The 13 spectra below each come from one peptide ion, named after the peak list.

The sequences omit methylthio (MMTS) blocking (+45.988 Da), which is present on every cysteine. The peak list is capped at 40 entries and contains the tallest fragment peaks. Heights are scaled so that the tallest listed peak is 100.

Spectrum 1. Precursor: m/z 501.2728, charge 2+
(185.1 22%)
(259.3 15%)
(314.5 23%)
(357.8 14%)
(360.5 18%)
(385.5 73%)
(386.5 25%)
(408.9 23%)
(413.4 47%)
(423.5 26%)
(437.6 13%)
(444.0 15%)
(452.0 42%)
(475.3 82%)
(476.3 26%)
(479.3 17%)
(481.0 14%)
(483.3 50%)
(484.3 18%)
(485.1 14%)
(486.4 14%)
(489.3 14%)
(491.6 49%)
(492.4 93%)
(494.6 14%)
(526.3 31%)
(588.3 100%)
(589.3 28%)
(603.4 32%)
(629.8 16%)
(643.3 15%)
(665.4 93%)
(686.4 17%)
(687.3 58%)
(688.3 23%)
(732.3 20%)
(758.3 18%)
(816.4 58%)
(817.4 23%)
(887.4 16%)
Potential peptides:
  IAEVLDQGR via the M+1 peak	confident
Molecular formula: C42H73N13O15
Theoretical neutral mass: 999.5349 Da
Order taken from the database: D6-R9
Annotated peaks:
m/z 185.1: b2
m/z 408.9: y7(2+)
m/z 475.3: y4
m/z 476.3: y4 iso1
m/z 491.6: precursor-H2O(2+)
m/z 526.3: b5
m/z 588.3: y5
m/z 589.3: y5 iso1
m/z 687.3: y6
m/z 688.3: y6 iso1
m/z 816.4: y7
m/z 817.4: y7 iso1
m/z 887.4: y8

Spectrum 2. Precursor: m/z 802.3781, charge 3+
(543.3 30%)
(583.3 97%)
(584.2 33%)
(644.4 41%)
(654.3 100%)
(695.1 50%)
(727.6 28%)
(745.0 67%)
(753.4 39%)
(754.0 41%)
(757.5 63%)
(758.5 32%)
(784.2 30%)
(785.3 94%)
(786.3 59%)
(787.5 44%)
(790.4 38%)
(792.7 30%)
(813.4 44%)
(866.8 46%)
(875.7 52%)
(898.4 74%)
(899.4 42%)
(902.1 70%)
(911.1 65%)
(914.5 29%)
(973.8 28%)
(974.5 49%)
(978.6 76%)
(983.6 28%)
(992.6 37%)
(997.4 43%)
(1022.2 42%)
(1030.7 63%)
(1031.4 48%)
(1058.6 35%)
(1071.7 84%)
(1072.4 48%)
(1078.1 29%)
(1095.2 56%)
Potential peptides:
  TFPAHFQNNWYVLMAYMNR via the M+2 peak	probable
Molecular formula: C112H155N29O27S2
Theoretical neutral mass: 2402.1089 Da
Order taken from the database: T1-F2, P3-Y11, M17-R19
Annotated peaks:
m/z 583.3: y4
m/z 584.2: y4 iso1
m/z 654.3: y5
m/z 753.4: b12(2+)
m/z 785.3: y6
m/z 786.3: y6 iso1
m/z 875.7: b14(2+)
m/z 898.4: y7
m/z 899.4: y7 iso1
m/z 911.1: b15(2+)
m/z 983.6: b16-H2O(2+)
m/z 992.6: b16(2+)
m/z 997.4: y8
m/z 1078.1: y17(2+)

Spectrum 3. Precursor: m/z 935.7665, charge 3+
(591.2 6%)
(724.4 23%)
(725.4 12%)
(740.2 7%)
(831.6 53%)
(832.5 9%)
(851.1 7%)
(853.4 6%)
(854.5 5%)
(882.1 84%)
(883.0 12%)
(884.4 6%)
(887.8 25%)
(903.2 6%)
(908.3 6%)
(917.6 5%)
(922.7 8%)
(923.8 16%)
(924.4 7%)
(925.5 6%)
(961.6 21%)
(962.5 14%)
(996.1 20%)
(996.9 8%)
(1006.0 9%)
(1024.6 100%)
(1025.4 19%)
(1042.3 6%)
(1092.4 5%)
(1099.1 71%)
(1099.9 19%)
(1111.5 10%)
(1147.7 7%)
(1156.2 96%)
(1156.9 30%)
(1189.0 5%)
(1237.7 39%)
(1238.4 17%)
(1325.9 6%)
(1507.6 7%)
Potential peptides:
  GSWYNCGEVTPDITEFAINDLTGKK via the M+1 peak	probable
Molecular formula: C123H186N30O41S2
Theoretical neutral mass: 2803.2833 Da
From protein: non-specific serine/threonine protein kinase (BEMITA_LOCUS13833, A0A9P0AP93)
Species: Bemisia tabaci
Order taken from the database: G1-S2, E8-V9, P11-F16, A17-K25
Annotated peaks:
m/z 591.2: b5-NH3
m/z 740.2: b6-NH3
m/z 831.6: y15(2+)
m/z 882.1: y16(2+)
m/z 887.8: y23(3+)
m/z 922.7: y17-H2O(2+)
m/z 923.8: b16(2+)
m/z 996.1: y18(2+)
m/z 1024.6: y19(2+)
m/z 1042.3: b9
m/z 1099.1: y20(2+)
m/z 1156.2: y21(2+)
m/z 1237.7: y22(2+)

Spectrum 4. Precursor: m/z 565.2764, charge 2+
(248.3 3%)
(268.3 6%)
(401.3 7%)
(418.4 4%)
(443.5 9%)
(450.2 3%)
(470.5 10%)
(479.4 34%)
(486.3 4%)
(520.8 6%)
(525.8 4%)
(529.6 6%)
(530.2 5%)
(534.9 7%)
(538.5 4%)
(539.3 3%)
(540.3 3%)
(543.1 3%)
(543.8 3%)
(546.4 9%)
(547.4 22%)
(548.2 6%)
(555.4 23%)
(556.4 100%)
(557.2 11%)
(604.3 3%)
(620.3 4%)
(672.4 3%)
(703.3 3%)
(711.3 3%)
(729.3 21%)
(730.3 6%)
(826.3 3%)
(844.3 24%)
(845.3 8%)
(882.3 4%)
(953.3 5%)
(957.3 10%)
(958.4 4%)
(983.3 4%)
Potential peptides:
  ATLN(deam)GDATHTK	confident
Molecular formula: C46H76N14O19
Theoretical neutral mass: 1128.5411 Da
From protein: Uncharacterized protein (BEMITA_LOCUS14304, A0A9P0CFS5)
Species: Bemisia tabaci
Order taken from the database: A1-T2, T8-H9
Annotated peaks:
m/z 479.4: y9(2+)
m/z 486.3: y4
m/z 540.3: y5-NH3
m/z 556.4: precursor-H2O(2+)
m/z 557.2: y5
m/z 672.4: y6
m/z 711.3: y7-H2O
m/z 729.3: y7
m/z 730.3: y7 iso1
m/z 826.3: y8-H2O
m/z 844.3: y8
m/z 845.3: y8 iso1
m/z 882.3: b9
m/z 957.3: y9
m/z 958.4: y9 iso1
m/z 983.3: b10

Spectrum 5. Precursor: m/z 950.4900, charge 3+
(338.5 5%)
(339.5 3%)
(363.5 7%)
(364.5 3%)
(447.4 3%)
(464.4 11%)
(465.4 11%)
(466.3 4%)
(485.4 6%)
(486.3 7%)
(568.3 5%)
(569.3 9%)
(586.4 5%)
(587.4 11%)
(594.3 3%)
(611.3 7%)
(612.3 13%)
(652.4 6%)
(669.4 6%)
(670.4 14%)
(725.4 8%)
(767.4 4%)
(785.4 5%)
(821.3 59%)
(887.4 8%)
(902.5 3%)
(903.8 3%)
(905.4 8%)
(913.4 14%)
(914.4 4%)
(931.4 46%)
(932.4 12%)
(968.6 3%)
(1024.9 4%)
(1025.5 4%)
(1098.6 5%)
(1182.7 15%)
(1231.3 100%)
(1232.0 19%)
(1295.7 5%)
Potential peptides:
  GSNEPPAFLEISYSGGSSNDKPVVLVGK via the M+1 peak	probable
  GSN(deam)EPPAFLEISYSGGSSNDKPVVLVGK	unlikely
A deamidated peptide is hard to tell from a heavier isotope of the unmodified one.
Molecular formula: C126H198N32O43
Theoretical neutral mass: 2847.4291 Da
From protein: Cytosol aminopeptidase (BEMITA_LOCUS13471, A0A9P0AMW6)
Species: Bemisia tabaci
Order taken from the database: S2-N3, P6-A7, F8-L9, E10-K28
Annotated peaks, assuming the first:
m/z 485.4: b5
m/z 821.3: y24(3+)
m/z 913.4: b9
m/z 914.4: b9 iso1
m/z 931.4: y27(3+)
m/z 968.6: y19(2+)
m/z 1098.6: y21(2+)
m/z 1182.7: y23(2+)
m/z 1231.3: y24(2+)
m/z 1295.7: y25(2+)

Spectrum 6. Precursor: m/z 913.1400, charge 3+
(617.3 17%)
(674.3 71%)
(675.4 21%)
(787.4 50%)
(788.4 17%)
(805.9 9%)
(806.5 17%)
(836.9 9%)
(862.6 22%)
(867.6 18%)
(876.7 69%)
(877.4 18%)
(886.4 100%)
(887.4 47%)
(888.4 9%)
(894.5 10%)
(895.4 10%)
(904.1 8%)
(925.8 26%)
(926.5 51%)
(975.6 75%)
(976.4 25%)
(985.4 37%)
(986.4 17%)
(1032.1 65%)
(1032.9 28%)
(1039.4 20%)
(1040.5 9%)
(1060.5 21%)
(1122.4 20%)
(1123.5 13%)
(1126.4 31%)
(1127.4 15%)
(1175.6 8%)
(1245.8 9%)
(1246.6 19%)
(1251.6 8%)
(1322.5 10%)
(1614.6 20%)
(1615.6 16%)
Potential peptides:
  TERPVNSAALSPVYEHVVLGGGQEAR via the M+1 peak	confident
Molecular formula: C118H190N36O39
Theoretical neutral mass: 2735.3991 Da
From protein: Eukaryotic translation initiation factor 3 subunit I (BEMITA_LOCUS12709, A0A9P0AJI9)
Species: Bemisia tabaci
Order taken from the database: T1-R3, P4-L10, P12-V13, G21-E24, A25-R26
Annotated peaks:
m/z 617.3: y6
m/z 674.3: y7
m/z 675.4: y7 iso1
m/z 787.4: y8
m/z 788.4: y8 iso1
m/z 805.9: y15(2+)
m/z 867.6: b16-H2O(2+)
m/z 876.7: b16(2+)
m/z 886.4: y9
m/z 887.4: y9 iso1
m/z 925.8: b17(2+)
m/z 975.6: b18(2+)
m/z 985.4: y10
m/z 986.4: y10 iso1
m/z 1032.1: b19(2+)
m/z 1039.4: b10
m/z 1040.5: b10 iso1
m/z 1060.5: b20(2+)
m/z 1122.4: y11
m/z 1123.5: y11 iso1
m/z 1126.4: b11
m/z 1127.4: b11 iso1
m/z 1175.6: y23(2+)
m/z 1246.6: b24(2+)
m/z 1251.6: y12
m/z 1322.5: b13
m/z 1614.6: b15
m/z 1615.6: b15 iso1

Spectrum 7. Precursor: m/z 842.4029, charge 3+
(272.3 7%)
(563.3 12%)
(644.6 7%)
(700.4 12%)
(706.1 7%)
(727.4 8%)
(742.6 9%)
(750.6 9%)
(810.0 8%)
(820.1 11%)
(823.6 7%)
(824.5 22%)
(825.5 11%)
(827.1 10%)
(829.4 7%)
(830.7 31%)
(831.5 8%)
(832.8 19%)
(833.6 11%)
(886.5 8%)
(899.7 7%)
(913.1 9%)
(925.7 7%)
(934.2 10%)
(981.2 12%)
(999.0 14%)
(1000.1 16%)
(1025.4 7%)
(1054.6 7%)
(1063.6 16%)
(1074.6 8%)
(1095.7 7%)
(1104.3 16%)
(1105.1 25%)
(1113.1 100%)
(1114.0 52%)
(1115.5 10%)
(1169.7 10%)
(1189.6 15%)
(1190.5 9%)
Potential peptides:
  WIVEERPDATNVNNWHWTEK via the M+1 peak	probable
Molecular formula: C114H162N32O34
Theoretical neutral mass: 2523.1931 Da
From protein: Activator of Hsp90 ATPase AHSA1-like N-terminal domain-containing protein (BEMITA_LOCUS3362, A0A9P0A0Z2)
Species: Bemisia tabaci
Order taken from the database: R6-D8, A9-N13, T18-E19
Annotated peaks:
m/z 563.3: y4
m/z 700.4: y5
m/z 742.6: y18(3+)
m/z 750.6: y12(2+) or b18(3+)
m/z 820.1: b14(2+)
m/z 886.5: y6
m/z 913.1: b15(2+)
m/z 934.2: y15(2+)
m/z 981.2: b16(2+)
m/z 999.0: y16(2+)
m/z 1000.1: y7
m/z 1025.4: b8
m/z 1063.6: y17(2+)
m/z 1074.6: b17(2+)
m/z 1113.1: y18(2+)
m/z 1169.7: y19(2+)
m/z 1189.6: b19(2+)

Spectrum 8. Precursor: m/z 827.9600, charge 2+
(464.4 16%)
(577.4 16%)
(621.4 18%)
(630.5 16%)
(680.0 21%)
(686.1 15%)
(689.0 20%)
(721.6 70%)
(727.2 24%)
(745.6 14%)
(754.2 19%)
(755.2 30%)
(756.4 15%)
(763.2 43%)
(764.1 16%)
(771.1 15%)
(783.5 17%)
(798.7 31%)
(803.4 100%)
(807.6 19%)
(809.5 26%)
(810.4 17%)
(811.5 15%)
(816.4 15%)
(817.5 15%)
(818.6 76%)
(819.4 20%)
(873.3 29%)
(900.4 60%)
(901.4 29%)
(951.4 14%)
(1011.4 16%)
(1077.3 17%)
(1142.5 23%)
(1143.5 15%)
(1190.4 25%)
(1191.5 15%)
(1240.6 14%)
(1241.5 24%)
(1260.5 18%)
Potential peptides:
  IVAEVNKHWLSVMK via the M+1 peak	confident
Molecular formula: C76H124N20O19S
Theoretical neutral mass: 1652.9072 Da
From protein: Inorganic pyrophosphatase (BEMITA_LOCUS9776, A0A9P0CAM6)
Species: Bemisia tabaci
Order taken from the database: I1-V2, A3-E4, N6-K7, S11-K14
Annotated peaks:
m/z 621.4: y10(2+)
m/z 721.6: y12(2+)
m/z 754.2: b7
m/z 763.2: y6
m/z 764.1: y6 iso1
m/z 818.6: precursor-H2O(2+)
m/z 873.3: b8-H2O
m/z 900.4: y7
m/z 901.4: y7 iso1
m/z 1011.4: y8-NH3
m/z 1077.3: b9
m/z 1142.5: y9
m/z 1143.5: y9 iso1
m/z 1190.4: b10
m/z 1191.5: b10 iso1
m/z 1241.5: y10
m/z 1260.5: b11-NH3

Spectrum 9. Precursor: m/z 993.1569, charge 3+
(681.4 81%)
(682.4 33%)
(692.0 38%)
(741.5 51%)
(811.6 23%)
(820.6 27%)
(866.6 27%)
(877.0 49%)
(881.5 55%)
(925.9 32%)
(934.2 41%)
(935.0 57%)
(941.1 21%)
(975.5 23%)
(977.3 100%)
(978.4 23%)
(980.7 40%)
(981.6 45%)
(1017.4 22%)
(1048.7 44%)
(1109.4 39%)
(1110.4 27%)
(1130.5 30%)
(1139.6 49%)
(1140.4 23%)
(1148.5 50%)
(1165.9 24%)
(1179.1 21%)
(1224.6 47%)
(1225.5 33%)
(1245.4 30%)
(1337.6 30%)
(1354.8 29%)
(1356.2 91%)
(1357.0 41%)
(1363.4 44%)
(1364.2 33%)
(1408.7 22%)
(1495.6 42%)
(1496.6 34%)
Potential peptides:
  HQHQDAVSNLDHVSALDIDSIPFYVR via the M+1 peak	confident
Molecular formula: C131H198N38O42
Theoretical neutral mass: 2975.4526 Da
Order taken from the database: H1-Q2, H3-D5, A6-N9, L10-D11, H12-V13, I18-D19, S20-I21, P22-R26
Annotated peaks:
m/z 681.4: y5
m/z 682.4: y5 iso1
m/z 692.0: b12(2+) or y18(3+)
m/z 741.5: b13(2+)
m/z 811.6: b15-H2O(2+)
m/z 820.6: b15(2+)
m/z 866.6: y15(2+)
m/z 877.0: b16(2+)
m/z 881.5: y7
m/z 934.2: b17(2+)
m/z 980.7: y17(2+)
m/z 1017.4: b9
m/z 1048.7: b19(2+)
m/z 1109.4: y9
m/z 1110.4: y9 iso1
m/z 1130.5: b10 or y20(2+)
m/z 1148.5: b21(2+)
m/z 1165.9: y21(2+)
m/z 1224.6: y10
m/z 1225.5: y10 iso1
m/z 1245.4: b11
m/z 1337.6: y11
m/z 1356.2: y24(2+)
m/z 1408.7: y12
m/z 1495.6: y13
m/z 1496.6: y13 iso1

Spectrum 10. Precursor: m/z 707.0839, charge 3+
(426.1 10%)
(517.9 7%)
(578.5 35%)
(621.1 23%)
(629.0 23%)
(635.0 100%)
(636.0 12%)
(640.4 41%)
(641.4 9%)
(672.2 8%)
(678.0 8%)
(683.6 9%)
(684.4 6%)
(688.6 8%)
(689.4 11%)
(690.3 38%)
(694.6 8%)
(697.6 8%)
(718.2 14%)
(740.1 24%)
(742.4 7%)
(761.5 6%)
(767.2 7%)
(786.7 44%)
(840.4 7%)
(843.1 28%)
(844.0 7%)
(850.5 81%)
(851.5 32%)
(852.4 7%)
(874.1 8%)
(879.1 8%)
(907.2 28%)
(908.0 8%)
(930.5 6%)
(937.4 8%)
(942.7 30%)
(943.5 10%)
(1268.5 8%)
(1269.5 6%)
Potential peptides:
  SFAGALHRPAFIPLPALALR via the M+1 peak	confident
Molecular formula: C101H160N28O22
Theoretical neutral mass: 2117.2262 Da
From protein: Epimerase family protein SDR39U1 (BEMITA_LOCUS8047, A0A9P0AD24)
Species: Bemisia tabaci
Order taken from the database: A3-A5, A10-F11, P15-R20
Annotated peaks:
m/z 426.1: y8(2+)
m/z 578.5: b11(2+)
m/z 629.0: y18(3+)
m/z 635.0: b12(2+)
m/z 640.4: y6
m/z 641.4: y6 iso1
m/z 678.0: y19(3+)
m/z 683.6: b13(2+)
m/z 684.4: b7
m/z 718.2: y13(2+)
m/z 740.1: b14(2+)
m/z 786.7: y14(2+)
m/z 840.4: b8
m/z 843.1: y15(2+)
m/z 850.5: y8
m/z 851.5: y8 iso1
m/z 907.2: y17(2+) or b18-H2O(2+)
m/z 937.4: b9
m/z 942.7: y18(2+)
m/z 1268.5: b12
m/z 1269.5: b12 iso1

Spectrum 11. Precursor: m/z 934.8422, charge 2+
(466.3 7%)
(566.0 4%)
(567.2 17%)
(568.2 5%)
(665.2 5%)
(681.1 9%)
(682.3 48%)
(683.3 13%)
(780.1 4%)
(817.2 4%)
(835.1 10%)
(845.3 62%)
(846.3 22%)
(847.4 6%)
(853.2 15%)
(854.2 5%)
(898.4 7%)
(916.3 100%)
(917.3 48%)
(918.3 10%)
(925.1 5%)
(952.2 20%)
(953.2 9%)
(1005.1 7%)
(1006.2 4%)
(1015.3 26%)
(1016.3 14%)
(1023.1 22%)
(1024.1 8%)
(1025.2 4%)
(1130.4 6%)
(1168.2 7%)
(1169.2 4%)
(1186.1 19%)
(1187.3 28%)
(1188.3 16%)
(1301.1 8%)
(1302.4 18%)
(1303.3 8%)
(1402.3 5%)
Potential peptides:
  GDDCEDGDVAYDTYQR via the M+1 peak	confident
Molecular formula: C74H106N20O33S2
Theoretical neutral mass: 1866.6673 Da
From protein: C3H1-type domain-containing protein (BEMITA_LOCUS4286, A0A9P0EYY7)
Species: Bemisia tabaci
Order taken from the database: G1-E5, Y14-R16
Annotated peaks:
m/z 466.3: y3
m/z 566.0: b5
m/z 567.2: y4
m/z 568.2: y4 iso1
m/z 665.2: y5-NH3
m/z 681.1: b6
m/z 682.3: y5
m/z 683.3: y5 iso1
m/z 835.1: b8-H2O
m/z 845.3: y6
m/z 846.3: y6 iso1
m/z 853.2: b8
m/z 854.2: b8 iso1
m/z 898.4: y7-H2O
m/z 916.3: y7
m/z 917.3: y7 iso1
m/z 952.2: b9
m/z 953.2: b9 iso1
m/z 1005.1: b10-H2O
m/z 1006.2: b10-H2O iso1
m/z 1015.3: y8
m/z 1016.3: y8 iso1
m/z 1023.1: b10
m/z 1024.1: b10 iso1
m/z 1130.4: y9
m/z 1168.2: b11-H2O
m/z 1169.2: b11-H2O iso1
m/z 1186.1: b11
m/z 1187.3: y10
m/z 1188.3: y10 iso1
m/z 1301.1: b12
m/z 1302.4: y11
m/z 1303.3: y11 iso1
m/z 1402.3: b13

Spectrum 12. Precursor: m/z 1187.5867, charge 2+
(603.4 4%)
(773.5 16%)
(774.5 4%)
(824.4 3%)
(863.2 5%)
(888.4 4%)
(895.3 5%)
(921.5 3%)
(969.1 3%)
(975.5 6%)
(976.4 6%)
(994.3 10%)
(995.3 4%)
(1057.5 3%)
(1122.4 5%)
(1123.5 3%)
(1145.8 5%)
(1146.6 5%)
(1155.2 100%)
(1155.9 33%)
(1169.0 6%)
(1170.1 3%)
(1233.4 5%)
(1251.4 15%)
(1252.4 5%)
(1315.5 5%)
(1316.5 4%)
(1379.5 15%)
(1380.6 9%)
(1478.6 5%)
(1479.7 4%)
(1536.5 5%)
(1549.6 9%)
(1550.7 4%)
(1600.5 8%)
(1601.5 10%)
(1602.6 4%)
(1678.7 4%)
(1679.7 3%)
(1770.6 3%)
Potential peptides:
  MGLTEYEAVKEM(ox)SDGITELIK via the M+1 peak	confident
Molecular formula: C102H169N23O37S2
Theoretical neutral mass: 2372.1491 Da
Order taken from the database: M1-E5, K10-M12, G15-I16, T17-K21
Annotated peaks:
m/z 603.4: y5
m/z 773.5: y7
m/z 774.5: y7 iso1
m/z 824.4: b7
m/z 888.4: y8
m/z 895.3: b8
m/z 921.5: y16(2+)
m/z 975.5: y9
m/z 994.3: b9
m/z 995.3: b9 iso1
m/z 1251.4: y11 or b11
m/z 1379.5: y12
m/z 1478.6: y13
m/z 1479.7: y13 iso1
m/z 1549.6: y14
m/z 1550.7: y14 iso1
m/z 1600.5: b14
m/z 1601.5: b14 iso1
m/z 1678.7: y15
m/z 1679.7: y15 iso1
m/z 1770.6: b16

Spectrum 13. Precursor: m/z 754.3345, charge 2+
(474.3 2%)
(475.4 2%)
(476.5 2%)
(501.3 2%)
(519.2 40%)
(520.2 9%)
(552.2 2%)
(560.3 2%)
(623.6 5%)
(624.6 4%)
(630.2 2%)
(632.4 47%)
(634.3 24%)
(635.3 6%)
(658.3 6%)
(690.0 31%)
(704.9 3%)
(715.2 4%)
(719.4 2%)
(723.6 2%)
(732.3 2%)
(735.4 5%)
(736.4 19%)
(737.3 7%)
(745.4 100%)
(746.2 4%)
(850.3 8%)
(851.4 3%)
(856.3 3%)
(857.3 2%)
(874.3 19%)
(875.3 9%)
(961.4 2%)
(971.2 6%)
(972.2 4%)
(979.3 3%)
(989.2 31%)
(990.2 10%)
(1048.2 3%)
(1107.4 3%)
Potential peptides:
  EDRQETDDSGLSR	confident
Molecular formula: C57H94N20O28
Theoretical neutral mass: 1506.6546 Da
From protein: Collagen IV NC1 domain-containing protein (BEMITA_LOCUS2106, A0A9P0G1N5)
Species: Bemisia tabaci
Termini: one end was not made by the enzyme
Order taken from the database: T6-D7, S9-R13
Annotated peaks:
m/z 519.2: y5
m/z 520.2: y5 iso1
m/z 630.2: a5
m/z 632.4: y11(2+)
m/z 634.3: y6
m/z 635.3: y6 iso1
m/z 658.3: b5
m/z 690.0: y12(2+)
m/z 732.3: y7-NH3
m/z 745.4: precursor-H2O(2+)
m/z 850.3: y8
m/z 851.4: y8 iso1
m/z 856.3: b7-H2O
m/z 874.3: b7
m/z 875.3: b7 iso1
m/z 979.3: y9
m/z 989.2: b8
m/z 990.2: b8 iso1
m/z 1107.4: y10

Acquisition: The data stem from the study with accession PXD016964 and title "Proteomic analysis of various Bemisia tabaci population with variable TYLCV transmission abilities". The sample under study is from Bemisia tabaci. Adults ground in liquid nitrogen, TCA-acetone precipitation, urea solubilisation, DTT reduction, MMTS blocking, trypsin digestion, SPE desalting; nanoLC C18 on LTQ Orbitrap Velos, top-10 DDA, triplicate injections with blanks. Recorded for this sample: material: whole adult insects; medium: cotton seedlings. Proteins were subjected to digestion with trypsin. Instrument of acquisition: LTQ Orbitrap Velos. Expect fragment mass errors of up to 0.5 m/z.